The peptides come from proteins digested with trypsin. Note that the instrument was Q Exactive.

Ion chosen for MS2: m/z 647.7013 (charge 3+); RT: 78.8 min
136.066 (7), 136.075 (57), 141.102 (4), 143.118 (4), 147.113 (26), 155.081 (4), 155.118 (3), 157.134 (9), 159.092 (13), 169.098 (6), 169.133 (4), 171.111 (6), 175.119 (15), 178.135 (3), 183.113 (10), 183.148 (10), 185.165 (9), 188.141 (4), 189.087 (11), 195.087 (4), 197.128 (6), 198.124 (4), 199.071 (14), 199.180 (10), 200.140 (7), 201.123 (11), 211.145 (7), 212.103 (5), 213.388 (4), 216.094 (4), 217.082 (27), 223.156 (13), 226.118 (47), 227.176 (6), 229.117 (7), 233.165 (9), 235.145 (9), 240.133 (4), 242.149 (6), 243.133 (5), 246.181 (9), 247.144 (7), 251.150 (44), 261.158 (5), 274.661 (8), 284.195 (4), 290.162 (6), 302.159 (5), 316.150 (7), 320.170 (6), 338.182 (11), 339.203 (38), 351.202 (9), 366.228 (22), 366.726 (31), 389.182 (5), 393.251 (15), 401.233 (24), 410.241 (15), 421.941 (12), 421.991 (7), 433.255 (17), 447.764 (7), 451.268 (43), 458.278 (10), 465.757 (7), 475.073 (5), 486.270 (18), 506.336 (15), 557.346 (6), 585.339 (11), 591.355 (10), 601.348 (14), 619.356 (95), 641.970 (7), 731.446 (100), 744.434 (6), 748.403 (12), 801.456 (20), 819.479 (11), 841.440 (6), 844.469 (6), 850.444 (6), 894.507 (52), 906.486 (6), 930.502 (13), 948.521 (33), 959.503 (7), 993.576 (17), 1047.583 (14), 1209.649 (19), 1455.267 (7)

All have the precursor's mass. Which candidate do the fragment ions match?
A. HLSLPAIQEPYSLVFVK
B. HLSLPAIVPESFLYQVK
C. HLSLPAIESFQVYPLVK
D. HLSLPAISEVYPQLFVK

D, peptide HLSLPAISEVYPQLFVK. b and y ions matched: 11 for A, 9 for B, 11 for C and 21 for D.

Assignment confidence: confident, 99%
Peak identities: 147.113 is y1 +K | 246.181 is y2 +V | 393.251 is y3 +F | 197.128 is y3++ | 506.336 is y4 +L | 731.446 is y6 +PQ | 366.228 is y6++ | 894.507 is y7 +Y | 447.764 is y7++ | 993.576 is y8 +V | 1209.649 is y10 +SE | 251.150 is b2 +HL | 338.182 is b3 +S | 451.268 is b4 +L | 274.661 is b5++ +P | 619.356 is b6 +A | 366.726 is b7++ +I | 819.479 is b8 +S | 410.241 is b8++ | 948.521 is b9 +E | 1047.583 is b10 +V | 320.170 is b3-H2O | 433.255 is b4-H2O | 601.348 is b6-H2O | 801.456 is b8-H2O | 401.233 is b8-H2O++ | 930.502 is b9-H2O | 465.757 is b9-H2O++ | 223.156 is a2 | 141.102 is int(PA-CO) | 169.098 is int(PA) | 183.113 is int(LS-H2O) | 183.148 is int(LP-CO) | 189.087 is int(SE-CO) | 198.124 is int(PQ-CO) | 199.071 is int(SE-H2O) | 201.123 is int(LS) | 211.145 is int(LP) | 217.082 is int(SE) | 226.118 is int(PQ) | 229.117 is int(EV) | 233.165 is int(LF-CO) | 242.149 is int(QL) | 247.144 is int(FV) | 261.158 is int(LF) | 316.150 is int(SEV) | 339.203 is int(PQL) | 389.182 is int(YPQ) | 486.270 is int(PQLF) | 585.339 is int(PQLFV) | 136.075 is immonium Y